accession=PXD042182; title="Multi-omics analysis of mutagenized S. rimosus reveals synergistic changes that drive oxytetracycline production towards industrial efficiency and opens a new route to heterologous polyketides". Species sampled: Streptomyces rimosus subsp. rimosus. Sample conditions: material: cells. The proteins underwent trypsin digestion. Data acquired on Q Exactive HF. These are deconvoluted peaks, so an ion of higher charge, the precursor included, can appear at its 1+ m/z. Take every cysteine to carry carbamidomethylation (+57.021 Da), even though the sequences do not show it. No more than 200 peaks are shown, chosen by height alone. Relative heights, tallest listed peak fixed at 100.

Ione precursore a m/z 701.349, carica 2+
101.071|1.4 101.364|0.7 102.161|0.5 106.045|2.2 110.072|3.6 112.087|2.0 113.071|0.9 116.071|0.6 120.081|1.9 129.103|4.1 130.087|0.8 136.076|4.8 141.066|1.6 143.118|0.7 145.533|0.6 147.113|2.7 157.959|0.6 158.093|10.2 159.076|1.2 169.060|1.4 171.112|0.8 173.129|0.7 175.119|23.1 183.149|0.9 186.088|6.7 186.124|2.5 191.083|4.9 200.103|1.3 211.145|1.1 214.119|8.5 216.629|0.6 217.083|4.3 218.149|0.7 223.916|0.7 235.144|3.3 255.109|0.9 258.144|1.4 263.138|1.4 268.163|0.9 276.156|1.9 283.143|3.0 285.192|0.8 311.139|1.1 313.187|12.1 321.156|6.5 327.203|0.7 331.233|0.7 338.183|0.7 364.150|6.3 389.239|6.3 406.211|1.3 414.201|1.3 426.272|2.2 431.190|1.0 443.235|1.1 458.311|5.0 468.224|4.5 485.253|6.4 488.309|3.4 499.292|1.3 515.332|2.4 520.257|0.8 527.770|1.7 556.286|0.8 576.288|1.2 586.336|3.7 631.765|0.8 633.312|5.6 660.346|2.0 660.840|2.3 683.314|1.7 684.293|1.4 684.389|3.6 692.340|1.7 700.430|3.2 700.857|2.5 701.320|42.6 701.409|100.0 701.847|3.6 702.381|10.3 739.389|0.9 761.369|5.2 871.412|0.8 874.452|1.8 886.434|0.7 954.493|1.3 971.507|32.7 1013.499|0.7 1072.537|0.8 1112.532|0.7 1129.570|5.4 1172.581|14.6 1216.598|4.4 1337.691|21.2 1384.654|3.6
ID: NASGTPLQGTYHR, very strong, 98%
Formula: C59H92N20O20; Monoisotopic mass: 1400.6797 Da; Bonds covered: 8 of 12; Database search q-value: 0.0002; Protein: C4-dicarboxylate ABC transporter (SRIMR7_07805, A0ABY3YVT0); Position in protein: 85-97; Protein's organism: Streptomyces rimosus; Measured neutral mass: 1400.683 Da
Identified fragments: 101.071 (immonium Q), 110.072 (immonium H), 112.087 (immonium R-NH3), 136.076 (immonium Y), 158.093 (a2), 169.060 (b2-NH3), 175.119 (y1), 186.088 (b2), 255.109 (b3-H2O), 431.190 (b5), 527.770 (y9-H2O++), 556.286 (y10-H2O++), 576.288 (y4), 633.312 (y5), 692.340 (precursor-H2O++), 761.369 (y6), 874.452 (y7), 954.493 (y8-NH3), 971.507 (y8), 1112.532 (y10-NH3), 1129.570 (y10), 1216.598 (y11)